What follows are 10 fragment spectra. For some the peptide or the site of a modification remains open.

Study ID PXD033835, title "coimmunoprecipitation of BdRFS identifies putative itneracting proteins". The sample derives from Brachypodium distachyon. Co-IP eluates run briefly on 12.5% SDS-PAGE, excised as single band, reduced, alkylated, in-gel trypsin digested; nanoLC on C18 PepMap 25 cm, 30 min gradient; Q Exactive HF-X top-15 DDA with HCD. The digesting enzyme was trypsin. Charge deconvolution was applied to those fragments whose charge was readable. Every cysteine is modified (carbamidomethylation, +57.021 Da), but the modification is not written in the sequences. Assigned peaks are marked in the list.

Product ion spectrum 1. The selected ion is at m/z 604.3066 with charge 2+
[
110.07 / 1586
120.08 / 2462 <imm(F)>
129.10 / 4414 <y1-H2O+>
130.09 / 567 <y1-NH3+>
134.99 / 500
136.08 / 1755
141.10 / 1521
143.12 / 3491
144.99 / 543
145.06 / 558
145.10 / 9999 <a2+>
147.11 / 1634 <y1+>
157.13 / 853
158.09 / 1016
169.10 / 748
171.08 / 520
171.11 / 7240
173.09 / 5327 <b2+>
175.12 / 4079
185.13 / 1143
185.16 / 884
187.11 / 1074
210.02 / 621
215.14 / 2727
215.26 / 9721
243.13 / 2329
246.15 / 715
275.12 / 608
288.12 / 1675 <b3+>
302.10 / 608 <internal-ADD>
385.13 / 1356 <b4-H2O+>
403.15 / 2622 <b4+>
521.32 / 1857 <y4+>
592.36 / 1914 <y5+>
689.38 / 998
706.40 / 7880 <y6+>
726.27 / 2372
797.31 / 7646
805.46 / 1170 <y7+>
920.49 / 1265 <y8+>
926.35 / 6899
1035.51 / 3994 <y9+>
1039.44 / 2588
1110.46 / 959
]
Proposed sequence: TADDVNAAFRK (confidence 99%)
Backbone bonds with an ion: 7 of 10
From protein: Glyceraldehyde-3-phosphate dehydrogenase (LOC100829538, A0A0Q3LKL4)
Residues: 336-346
Taxon: Brachypodium distachyon
Order not fixed by the main ion series: T1-A2, A8-R10

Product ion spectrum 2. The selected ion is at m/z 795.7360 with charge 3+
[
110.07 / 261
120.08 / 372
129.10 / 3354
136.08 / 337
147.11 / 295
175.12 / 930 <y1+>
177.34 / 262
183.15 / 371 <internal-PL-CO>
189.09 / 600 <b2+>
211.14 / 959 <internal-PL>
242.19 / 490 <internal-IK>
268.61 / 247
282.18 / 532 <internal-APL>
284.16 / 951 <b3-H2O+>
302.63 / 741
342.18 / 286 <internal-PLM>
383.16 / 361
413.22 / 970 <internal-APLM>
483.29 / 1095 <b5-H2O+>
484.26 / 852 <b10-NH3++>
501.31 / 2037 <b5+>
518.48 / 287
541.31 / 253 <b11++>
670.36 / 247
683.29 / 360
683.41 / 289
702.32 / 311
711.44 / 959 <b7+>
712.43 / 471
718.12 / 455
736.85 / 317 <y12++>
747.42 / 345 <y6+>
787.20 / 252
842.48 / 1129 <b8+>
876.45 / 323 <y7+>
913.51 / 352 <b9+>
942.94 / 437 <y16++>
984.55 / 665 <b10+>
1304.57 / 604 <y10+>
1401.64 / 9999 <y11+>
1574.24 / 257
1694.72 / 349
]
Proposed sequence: STIKAPLMAAPD[Dehydrated]W[Oxidation]EEKEMALR (confidence 30%)

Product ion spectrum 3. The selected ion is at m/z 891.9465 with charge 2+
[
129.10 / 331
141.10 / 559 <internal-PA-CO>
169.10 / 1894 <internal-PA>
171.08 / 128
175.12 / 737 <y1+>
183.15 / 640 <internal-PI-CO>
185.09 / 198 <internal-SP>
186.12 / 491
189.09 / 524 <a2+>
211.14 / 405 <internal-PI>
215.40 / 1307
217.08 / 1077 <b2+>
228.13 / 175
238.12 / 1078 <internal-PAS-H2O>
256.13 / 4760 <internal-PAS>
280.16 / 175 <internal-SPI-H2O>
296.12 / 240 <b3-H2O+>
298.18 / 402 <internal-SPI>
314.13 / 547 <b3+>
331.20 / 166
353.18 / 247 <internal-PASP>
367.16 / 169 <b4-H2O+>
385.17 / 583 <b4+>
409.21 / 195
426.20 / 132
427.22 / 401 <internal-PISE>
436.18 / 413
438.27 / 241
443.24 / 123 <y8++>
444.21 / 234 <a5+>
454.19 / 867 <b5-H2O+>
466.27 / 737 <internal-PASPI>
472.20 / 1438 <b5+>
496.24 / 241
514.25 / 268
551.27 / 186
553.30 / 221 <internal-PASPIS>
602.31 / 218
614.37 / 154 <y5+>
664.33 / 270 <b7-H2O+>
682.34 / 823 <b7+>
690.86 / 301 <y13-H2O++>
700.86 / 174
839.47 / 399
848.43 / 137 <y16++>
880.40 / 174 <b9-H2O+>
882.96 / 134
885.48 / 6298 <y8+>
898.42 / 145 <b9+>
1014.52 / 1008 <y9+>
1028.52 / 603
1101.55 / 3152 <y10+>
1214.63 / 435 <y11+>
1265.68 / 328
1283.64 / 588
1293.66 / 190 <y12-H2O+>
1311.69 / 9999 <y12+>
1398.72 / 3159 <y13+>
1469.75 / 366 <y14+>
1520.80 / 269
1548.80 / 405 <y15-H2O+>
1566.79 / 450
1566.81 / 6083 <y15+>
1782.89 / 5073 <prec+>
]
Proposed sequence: SEPASPISEPSSPS[Formyl]KVR (confidence 60%); else SEPASPISEPSSPSK[Formyl]VR (confidence 15%)
The fragments leave the site open.

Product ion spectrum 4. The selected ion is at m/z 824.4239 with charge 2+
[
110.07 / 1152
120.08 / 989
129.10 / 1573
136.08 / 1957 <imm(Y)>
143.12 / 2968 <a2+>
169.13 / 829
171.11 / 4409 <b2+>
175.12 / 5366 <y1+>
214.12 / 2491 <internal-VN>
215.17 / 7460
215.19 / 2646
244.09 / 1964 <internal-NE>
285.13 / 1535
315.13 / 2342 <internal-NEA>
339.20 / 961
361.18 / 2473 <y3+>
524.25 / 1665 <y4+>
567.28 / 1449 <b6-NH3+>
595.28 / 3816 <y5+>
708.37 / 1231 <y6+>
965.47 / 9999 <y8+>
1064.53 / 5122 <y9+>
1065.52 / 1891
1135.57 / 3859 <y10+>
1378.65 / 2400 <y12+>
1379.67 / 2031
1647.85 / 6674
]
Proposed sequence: GIVNEAVQ[Deamidated]QIAYADR (confidence 50%); else GIVNEAVQQ[Deamidated]IAYADR (confidence 45%)
The fragments leave the site open.
From protein: CobW C-terminal domain-containing protein (LOC100836558, I1IDJ6)
Residues: 228-242
Taxon: Brachypodium distachyon

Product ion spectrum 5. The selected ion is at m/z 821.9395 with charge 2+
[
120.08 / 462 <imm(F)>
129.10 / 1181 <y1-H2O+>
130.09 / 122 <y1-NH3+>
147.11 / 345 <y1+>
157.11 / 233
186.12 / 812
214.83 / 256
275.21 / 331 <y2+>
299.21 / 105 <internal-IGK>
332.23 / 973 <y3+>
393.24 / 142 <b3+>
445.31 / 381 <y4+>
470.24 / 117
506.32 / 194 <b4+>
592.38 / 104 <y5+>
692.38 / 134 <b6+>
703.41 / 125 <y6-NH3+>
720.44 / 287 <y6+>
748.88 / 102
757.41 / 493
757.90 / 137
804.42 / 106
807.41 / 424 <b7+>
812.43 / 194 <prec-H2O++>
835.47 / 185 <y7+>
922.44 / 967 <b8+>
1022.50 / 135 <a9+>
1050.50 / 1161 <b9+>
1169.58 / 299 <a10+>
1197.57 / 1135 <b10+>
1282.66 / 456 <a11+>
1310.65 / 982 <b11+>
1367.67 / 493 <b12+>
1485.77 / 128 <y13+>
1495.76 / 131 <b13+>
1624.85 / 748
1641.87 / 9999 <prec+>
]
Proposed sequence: RHVIGEDDQFIGKK isolated at M+1 (confidence 99%)
Backbone bonds with an ion: 11 of 13
From protein: Triosephosphate isomerase (LOC100829343, I1IS83)
Residues: 146-159
Taxon: Brachypodium distachyon
Order not fixed by the main ion series: H2-V3, G5-E6

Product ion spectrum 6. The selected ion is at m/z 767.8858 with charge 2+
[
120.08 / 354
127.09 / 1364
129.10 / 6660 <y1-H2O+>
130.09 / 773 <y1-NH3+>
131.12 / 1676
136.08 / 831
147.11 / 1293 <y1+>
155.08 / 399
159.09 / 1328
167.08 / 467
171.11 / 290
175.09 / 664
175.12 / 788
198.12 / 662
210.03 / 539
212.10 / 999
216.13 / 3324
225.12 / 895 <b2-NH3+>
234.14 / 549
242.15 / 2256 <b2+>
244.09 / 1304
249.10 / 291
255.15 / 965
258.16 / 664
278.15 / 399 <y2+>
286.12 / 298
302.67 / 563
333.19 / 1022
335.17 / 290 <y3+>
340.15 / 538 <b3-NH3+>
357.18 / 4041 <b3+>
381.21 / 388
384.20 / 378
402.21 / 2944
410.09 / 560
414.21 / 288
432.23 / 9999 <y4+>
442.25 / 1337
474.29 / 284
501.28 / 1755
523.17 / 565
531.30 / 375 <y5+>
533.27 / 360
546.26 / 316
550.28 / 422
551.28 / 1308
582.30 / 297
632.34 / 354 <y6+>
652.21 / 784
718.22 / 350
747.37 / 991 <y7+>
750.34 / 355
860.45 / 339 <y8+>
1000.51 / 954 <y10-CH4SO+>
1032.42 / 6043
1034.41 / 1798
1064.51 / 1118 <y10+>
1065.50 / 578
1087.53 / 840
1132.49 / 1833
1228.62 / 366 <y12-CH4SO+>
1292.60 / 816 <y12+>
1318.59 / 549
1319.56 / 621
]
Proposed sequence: LQDIGM[Oxidation]IDTVPGMK isolated at M+1 (confidence 99%)
Backbone bonds with an ion: 11 of 13
From protein: Thiamine thiazole synthase, chloroplastic (LOC100841709, I1GTU4)
Residues: 245-258
Taxon: Brachypodium distachyon
Order not fixed by the main ion series: L1-Q2, G5-M6

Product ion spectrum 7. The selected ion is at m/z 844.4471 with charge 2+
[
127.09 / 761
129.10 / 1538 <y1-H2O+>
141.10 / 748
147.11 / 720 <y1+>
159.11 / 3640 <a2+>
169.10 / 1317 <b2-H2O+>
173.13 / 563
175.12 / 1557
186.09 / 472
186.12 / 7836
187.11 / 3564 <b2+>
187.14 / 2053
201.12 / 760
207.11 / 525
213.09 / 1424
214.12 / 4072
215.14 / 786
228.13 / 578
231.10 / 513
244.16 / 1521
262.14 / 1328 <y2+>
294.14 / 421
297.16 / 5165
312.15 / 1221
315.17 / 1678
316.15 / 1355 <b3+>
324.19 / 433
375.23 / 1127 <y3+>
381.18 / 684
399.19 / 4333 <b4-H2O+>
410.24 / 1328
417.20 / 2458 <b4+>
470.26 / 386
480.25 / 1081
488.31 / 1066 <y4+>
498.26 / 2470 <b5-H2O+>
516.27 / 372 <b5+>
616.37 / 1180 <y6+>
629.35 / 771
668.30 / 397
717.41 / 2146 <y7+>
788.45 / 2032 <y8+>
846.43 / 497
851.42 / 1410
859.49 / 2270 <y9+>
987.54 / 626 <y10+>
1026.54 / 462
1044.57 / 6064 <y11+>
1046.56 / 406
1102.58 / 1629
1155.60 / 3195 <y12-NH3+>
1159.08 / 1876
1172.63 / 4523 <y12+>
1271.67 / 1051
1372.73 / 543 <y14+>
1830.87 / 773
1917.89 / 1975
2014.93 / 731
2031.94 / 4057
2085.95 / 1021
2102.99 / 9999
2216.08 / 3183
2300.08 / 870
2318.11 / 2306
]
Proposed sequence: SVETVQGQAATGALLDK (confidence 99%)
Backbone bonds with an ion: 14 of 16
From protein: transketolase (LOC100837200, I1H1V5)
Residues: 68-84
Taxon: Brachypodium distachyon
Order not fixed by the main ion series: S1-V2, G12-A13

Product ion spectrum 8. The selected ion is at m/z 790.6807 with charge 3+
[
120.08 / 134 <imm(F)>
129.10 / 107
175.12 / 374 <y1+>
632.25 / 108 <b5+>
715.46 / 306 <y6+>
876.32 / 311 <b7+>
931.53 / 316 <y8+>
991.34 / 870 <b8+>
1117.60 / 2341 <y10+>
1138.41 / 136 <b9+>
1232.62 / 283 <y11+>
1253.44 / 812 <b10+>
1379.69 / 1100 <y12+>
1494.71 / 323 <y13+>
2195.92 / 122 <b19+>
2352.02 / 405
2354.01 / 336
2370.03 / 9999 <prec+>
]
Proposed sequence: CAERDEDDFN[Deamidated]GESETAVLRR (confidence 90%)
Backbone bonds with an ion: 8 of 19
From protein: Uncharacterized protein (LOC100827723, I1IQE0)
Residues: 124-143
Taxon: Brachypodium distachyon
Order not fixed by the main ion series: C1-D5, E6-D7, G11-E12, S13-E14, T15-R19

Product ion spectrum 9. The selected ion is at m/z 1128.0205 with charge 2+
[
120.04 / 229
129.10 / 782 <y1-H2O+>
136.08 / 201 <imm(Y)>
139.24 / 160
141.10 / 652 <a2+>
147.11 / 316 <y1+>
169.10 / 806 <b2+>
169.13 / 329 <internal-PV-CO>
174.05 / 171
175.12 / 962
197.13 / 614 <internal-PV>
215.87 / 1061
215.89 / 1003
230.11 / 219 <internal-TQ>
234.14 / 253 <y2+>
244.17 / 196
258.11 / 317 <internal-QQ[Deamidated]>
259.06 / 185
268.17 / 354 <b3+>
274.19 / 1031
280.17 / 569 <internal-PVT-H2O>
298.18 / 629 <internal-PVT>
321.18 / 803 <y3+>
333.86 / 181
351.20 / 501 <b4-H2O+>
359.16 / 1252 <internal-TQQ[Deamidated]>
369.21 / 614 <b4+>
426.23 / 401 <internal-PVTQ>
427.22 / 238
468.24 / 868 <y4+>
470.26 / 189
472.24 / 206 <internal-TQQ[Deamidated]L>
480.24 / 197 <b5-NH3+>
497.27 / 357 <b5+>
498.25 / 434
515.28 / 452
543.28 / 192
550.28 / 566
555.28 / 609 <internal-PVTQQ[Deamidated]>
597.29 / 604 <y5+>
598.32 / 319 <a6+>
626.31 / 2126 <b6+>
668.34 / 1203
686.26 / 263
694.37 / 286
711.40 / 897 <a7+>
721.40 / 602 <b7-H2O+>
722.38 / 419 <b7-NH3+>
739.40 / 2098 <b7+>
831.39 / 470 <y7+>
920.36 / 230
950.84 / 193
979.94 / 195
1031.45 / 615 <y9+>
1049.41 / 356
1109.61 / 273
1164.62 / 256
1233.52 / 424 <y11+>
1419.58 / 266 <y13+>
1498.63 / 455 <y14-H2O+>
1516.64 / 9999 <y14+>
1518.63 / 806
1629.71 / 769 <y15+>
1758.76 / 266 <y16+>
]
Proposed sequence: APVTQQ[Deamidated]LPGESDAEYAEFSSK (confidence 50%); else APVTQ[Deamidated]QLPGESDAEYAEFSSK (confidence 45%)
The fragments leave the site open.
From protein: NAD-dependent epimerase/dehydratase domain-containing protein (LOC100821428, I1IIN2)
Residues: 88-108
Taxon: Brachypodium distachyon

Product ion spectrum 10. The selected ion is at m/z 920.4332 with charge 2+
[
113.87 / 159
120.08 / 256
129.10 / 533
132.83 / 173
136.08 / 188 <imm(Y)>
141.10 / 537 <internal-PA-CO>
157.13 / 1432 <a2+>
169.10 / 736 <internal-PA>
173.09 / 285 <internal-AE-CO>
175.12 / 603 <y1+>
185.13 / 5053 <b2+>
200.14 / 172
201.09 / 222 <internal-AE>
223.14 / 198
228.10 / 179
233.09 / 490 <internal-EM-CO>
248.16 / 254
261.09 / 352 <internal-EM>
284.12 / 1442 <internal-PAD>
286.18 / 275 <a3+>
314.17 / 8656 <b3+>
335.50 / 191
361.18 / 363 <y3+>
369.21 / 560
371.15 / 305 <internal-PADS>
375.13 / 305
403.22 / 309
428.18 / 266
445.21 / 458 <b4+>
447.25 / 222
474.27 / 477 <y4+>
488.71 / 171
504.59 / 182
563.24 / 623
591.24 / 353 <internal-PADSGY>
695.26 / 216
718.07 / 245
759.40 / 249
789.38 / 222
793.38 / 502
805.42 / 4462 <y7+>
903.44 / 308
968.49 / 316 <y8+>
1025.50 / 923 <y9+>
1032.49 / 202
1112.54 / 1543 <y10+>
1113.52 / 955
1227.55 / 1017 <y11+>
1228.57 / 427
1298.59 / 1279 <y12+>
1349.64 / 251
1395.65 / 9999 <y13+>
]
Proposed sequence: LAEMPADSGYPAYLAS[Formyl]R (confidence 90%)
Backbone bonds with an ion: 12 of 16
From protein: V-type proton ATPase catalytic subunit A (LOC100842214, I1GVU2)
Residues: 366-382
Taxon: Brachypodium distachyon
Order not fixed by the main ion series: L1-A2, P11-Y13, A15-S16